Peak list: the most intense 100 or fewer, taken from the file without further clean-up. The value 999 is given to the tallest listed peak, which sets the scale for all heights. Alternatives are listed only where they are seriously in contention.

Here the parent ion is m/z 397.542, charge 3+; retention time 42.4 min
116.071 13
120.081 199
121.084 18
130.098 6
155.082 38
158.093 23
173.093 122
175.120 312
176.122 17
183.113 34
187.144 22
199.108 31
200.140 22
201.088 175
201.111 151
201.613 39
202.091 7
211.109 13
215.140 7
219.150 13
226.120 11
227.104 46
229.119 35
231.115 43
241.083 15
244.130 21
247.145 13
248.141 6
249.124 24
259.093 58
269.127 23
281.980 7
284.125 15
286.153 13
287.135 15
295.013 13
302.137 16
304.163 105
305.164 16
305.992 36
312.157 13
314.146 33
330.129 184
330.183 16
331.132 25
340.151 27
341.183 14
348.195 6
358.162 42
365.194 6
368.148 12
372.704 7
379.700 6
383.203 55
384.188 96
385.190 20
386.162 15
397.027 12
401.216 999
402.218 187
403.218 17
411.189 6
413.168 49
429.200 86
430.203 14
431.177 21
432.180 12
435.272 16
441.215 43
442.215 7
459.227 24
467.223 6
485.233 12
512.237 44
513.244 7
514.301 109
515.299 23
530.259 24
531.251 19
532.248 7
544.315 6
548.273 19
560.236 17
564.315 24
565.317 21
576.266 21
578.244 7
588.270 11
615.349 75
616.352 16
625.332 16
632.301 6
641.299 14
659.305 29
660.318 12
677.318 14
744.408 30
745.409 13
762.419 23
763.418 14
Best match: AEEVFTLPER
Match confidence: 99%
Modified residues: none
Chemical formula: C53H83N13O18
Bonds covered: 8 of 9
Protein match: NHS-like protein 2 (NHSL2, Q5HYW2)
Position in protein: 856-865
Taxon: Homo sapiens
Precursor neutral mass: 1189.604 Da
Order taken from the database: A1-E2
Peak labels:
175.120 y1
304.163 y2
401.216 y3
201.111 y3++
514.301 y4
615.349 y5
762.419 y6
201.088 b2
330.129 b3
429.200 b4
576.266 b5
677.318 b6
158.093 y1-NH3
286.153 y2-H2O
287.135 y2-NH3
383.203 y3-H2O
384.188 y3-NH3
744.408 y6-H2O
372.704 y6-H2O++
411.189 b4-H2O
659.305 b6-H2O
173.093 a2
302.137 a3
548.273 a5
187.144 int TL-CO
199.108 int PE-CO
211.109 int EV-H2O
215.140 int TL
219.150 int VF-CO
227.104 int PE
229.119 int EV
231.115 int FT-H2O
241.083 int EE-H2O
247.145 int VF
249.124 int FT
259.093 int EE
330.183 int VFT-H2O
340.151 int EEV-H2O
348.195 int VFT
358.162 int EEV
120.081 immonium F
121.084 immonium F M+1
176.122 y1 M+1
201.613 y3++ M+1
202.091 b2 M+1
305.164 y2 M+1
331.132 b3 M+1
385.190 y3-NH3 M+1
402.218 y3 M+1
403.218 y3 M+2
430.203 b4 M+1
515.299 y4 M+1
616.352 y5 M+1
745.409 y6-H2O M+1
763.418 y6 M+1

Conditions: Species of origin: Homo sapiens. The digesting enzyme was trypsin. Note that fragmentation was by HCD.